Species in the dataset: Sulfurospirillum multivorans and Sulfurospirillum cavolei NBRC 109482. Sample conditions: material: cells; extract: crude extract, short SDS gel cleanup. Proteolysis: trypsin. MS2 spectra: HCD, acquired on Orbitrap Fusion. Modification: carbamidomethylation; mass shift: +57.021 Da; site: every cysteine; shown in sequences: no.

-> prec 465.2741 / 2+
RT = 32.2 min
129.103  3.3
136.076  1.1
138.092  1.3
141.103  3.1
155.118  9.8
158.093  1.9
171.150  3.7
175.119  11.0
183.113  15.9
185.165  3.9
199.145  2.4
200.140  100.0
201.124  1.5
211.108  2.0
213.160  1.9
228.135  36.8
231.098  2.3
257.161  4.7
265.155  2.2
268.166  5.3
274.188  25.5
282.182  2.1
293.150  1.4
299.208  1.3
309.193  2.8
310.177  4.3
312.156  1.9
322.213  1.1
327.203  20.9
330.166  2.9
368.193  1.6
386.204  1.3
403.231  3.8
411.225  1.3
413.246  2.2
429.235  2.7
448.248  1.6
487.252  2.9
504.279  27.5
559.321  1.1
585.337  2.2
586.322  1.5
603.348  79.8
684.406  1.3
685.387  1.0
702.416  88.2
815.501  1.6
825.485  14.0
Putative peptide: NLVVTEVR
Conf.: secure
Modifications: none
Molecular formula: C40H72N12O13
Mass error: -0.6 ppm
Backbone bonds with an ion: 7 of 7
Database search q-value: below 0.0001
From protein: Small ribosomal subunit protein bS21 (rpsU, A0AA86DWZ9)
Observed mass: 928.534 Da
Stretches of unproven order: none
Explained peaks: y1-NH3+ (158.09), internal VV-CO (171.15), y1+ (175.12), internal VT-H2O (183.11), internal LV-CO (185.17), internal VV (199.15), a2+ (200.14), internal VT (201.12), b2-NH3+ (211.11), internal LV (213.16), b2+ (228.14), internal TE (231.10), y2-NH3+ (257.16), y2+ (274.19), a3+ (299.21), b3-H2O+ (309.19), b3-NH3+ (310.18), internal VTE-H2O (312.16), b3+ (327.20), internal VTE (330.17), y3-NH3+ (386.20), y3+ (403.23), internal VVTE (429.24), y4-NH3+ (487.25), y4+ (504.28), y5-H2O+ (585.34), y5-NH3+ (586.32), y5+ (603.35), y6-H2O+ (684.41), y6-NH3+ (685.39), y6+ (702.42), y7+ (815.50)